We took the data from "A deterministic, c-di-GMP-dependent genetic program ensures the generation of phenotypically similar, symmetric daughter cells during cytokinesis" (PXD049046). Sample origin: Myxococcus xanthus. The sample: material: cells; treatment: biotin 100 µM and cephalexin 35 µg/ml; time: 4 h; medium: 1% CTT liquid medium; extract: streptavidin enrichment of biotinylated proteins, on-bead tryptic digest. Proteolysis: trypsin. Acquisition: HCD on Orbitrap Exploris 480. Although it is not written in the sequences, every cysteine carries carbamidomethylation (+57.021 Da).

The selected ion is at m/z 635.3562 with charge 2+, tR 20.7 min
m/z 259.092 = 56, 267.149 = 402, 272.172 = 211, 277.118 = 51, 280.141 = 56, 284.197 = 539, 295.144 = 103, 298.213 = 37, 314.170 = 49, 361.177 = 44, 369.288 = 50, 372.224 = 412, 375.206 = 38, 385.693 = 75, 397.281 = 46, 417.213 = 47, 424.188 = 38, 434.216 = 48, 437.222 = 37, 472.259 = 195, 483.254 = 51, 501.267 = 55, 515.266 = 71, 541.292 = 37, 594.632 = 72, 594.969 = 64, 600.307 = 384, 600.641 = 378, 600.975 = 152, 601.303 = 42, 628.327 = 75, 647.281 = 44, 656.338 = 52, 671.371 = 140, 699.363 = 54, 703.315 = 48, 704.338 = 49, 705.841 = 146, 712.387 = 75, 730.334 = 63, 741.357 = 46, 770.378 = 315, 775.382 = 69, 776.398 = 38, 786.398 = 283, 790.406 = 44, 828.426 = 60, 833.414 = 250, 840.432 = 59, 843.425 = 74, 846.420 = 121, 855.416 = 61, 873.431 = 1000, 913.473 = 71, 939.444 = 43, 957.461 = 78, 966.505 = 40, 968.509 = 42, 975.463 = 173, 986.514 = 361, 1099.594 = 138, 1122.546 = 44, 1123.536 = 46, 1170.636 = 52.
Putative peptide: VALLSN[+0.9840]GIEPQK (prob. 99%)
PTMs: deamidation on N6
Elemental formula: C56H96N14O19
Explained intensity: 41%
Bonds covered: 8 of 11
Order not fixed by the main ion series: G7-I8, P10-K12
Peaks accounted for:
| m/z | ion |
|---|---|
| 372.224 | y3 |
| 501.267 | y4 |
| 671.371 | y6 |
| 786.398 | y7 |
| 873.431 | y8 |
| 437.222 | y8^2 |
| 986.514 | y9 |
| 1099.594 | y10 |
| 1170.636 | y11 |
| 284.197 | b3 |
| 397.281 | b4 |
| 483.254 | y4-18 |
| 855.416 | y8-18 |
| 968.509 | y9-18 |
| 541.292 | y10-18^2 |
| 369.288 | a4 |
| 298.213 | int(ALL) |